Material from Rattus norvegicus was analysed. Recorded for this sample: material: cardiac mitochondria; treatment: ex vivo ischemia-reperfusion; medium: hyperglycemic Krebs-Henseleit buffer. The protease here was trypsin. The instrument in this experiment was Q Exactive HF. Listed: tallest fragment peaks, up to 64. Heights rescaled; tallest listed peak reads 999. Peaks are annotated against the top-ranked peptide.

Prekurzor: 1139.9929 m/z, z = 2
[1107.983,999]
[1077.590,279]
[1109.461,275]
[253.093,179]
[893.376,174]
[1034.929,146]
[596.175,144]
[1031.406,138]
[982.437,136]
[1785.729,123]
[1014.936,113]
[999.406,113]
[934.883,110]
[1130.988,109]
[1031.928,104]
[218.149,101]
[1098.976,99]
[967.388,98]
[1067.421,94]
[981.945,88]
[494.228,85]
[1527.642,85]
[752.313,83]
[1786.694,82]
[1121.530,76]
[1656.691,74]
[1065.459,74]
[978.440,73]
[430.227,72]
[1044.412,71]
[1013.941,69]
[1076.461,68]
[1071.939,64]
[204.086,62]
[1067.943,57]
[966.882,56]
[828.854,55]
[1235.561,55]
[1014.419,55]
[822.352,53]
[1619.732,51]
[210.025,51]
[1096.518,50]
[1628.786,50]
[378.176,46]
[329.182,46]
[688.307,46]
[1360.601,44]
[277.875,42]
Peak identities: 218.149 [y2]; 494.228 [y4]; 752.313 [y6]; 1044.412 [y8]; 1013.941 [y15^2+]; 253.093 [b2]; 596.175 [b4]; 822.352 [b6]; 978.440 [b7]; 1235.561 [b9]; 1527.642 [b11]; 1656.691 [b12]; 828.854 [b12^2+]; 1785.729 [b13]; 893.376 [b13^2+]; 966.882 [b14^2+]; 1031.406 [b15^2+]; 329.182 [y3-H2O]; 430.227 [y4-CH4SO]; 981.945 [y15-CH4SO^2+]; 1107.983 [parent-CH4SO^2+]; 1130.988 [parent-H2O^2+]; 967.388 [b14^2+ M+1]
Putative peptide: HDC(nem)DLLREQYEEEM(ox)EAK (90%)
Formula: C94H143N25O37S2
Backbone bonds with an ion: 10 of 16
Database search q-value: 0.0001
Observed mass: 2277.971 Da